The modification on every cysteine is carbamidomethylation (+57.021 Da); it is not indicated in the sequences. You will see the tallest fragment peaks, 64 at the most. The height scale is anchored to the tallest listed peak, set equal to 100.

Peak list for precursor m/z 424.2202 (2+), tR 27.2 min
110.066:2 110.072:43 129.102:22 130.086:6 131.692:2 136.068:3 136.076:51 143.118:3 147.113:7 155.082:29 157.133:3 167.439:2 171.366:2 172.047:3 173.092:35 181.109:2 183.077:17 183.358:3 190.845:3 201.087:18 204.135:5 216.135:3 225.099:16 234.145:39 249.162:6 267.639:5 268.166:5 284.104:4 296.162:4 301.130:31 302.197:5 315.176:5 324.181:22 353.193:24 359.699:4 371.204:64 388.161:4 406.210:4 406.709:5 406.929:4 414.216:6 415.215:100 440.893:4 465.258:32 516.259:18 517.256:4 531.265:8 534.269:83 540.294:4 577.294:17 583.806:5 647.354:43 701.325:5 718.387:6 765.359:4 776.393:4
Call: EALYHSK
Conf.: confident
Alternative assignments: none
Precursor mass error: +2.7 ppm
Matched intensity: 79%
Cleavages seen: 6 of 6
Taxon: Homo sapiens
Residues the ladder does not order: none
Fragment annotation:
110.066 2 unassigned
110.072 43 imm H
129.102 22 y1-18
130.086 6 y1-17
131.692 2 unassigned
136.068 3 unassigned
136.076 51 imm Y
143.118 3 unassigned
147.113 7 y1
155.082 29 unassigned
157.133 3 unassigned
167.439 2 unassigned
171.366 2 unassigned
172.047 3 unassigned
173.092 35 a2
181.109 2 unassigned
183.077 17 b2-18
183.358 3 unassigned
190.845 3 unassigned
201.087 18 b2
204.135 5 unassigned
216.135 3 y2-18
225.099 16 HS internal
234.145 39 y2
249.162 6 unassigned
267.639 5 y4^2
268.166 5 unassigned
284.104 4 unassigned
296.162 4 b3-18
301.130 31 YH internal
302.197 5 unassigned
315.176 5 y5-18^2
324.181 22 y5^2
353.193 24 y3-18
359.699 4 y6^2
371.204 64 y3
388.161 4 YHS internal
406.210 4 unassigned
406.709 5 unassigned
406.929 4 unassigned
414.216 6 LYH internal
415.215 100 parent-18^2
440.893 4 unassigned
465.258 32 unassigned
516.259 18 y4-18
517.256 4 unassigned
531.265 8 unassigned
534.269 83 y4
540.294 4 unassigned
577.294 17 unassigned
583.806 5 unassigned
647.354 43 y5
701.325 5 b6
718.387 6 y6
765.359 4 unassigned
776.393 4 unassigned

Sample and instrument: Source species: Homo sapiens. Ions fragmented via HCD.